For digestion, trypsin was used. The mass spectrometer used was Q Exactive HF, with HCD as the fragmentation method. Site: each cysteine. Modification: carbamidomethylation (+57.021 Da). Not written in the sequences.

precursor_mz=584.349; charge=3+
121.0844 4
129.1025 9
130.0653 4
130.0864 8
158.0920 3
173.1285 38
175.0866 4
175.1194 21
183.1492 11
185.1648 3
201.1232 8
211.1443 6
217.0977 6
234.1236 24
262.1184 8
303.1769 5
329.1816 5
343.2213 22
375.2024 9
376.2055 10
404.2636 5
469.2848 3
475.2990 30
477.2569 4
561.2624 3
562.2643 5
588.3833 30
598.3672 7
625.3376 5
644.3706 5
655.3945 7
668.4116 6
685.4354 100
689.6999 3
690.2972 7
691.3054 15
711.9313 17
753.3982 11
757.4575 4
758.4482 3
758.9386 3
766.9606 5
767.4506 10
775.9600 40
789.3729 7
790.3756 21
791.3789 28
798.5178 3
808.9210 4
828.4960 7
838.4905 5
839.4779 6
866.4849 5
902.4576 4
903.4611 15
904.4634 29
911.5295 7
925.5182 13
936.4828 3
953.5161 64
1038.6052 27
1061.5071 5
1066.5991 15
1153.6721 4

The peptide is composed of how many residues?
It contains 16 residues.

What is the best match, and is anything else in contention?
SLQIRPSGNLPLATKR, confident, 99%

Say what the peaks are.
- y1-17, 158.0920
- a2, 173.1285
- y1, 175.1194
- LP-28 internal, 183.1492
- b2, 201.1232
- LP internal, 211.1443
- b3, 329.1816
- y6^2, 343.2213
- y3, 404.2636
- y4, 475.2990
- b9^2, 477.2569
- y5, 588.3833
- b5, 598.3672
- y12^2, 655.3945
- y6-17, 668.4116
- y6, 685.4354
- y13^2, 711.9313
- y14-18^2, 766.9606
- y14-17^2, 767.4506
- y14^2, 775.9600
- y7, 798.5178
- b8, 839.4779
- a9, 925.5182
- b9-17, 936.4828
- b9, 953.5161
- y10-18, 1038.6052
- b10, 1066.5991
- y11, 1153.6721

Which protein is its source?
NAD-dependent protein deacylase sirtuin-6 (SIRT6, Q8N6T7), residues 216 to 231.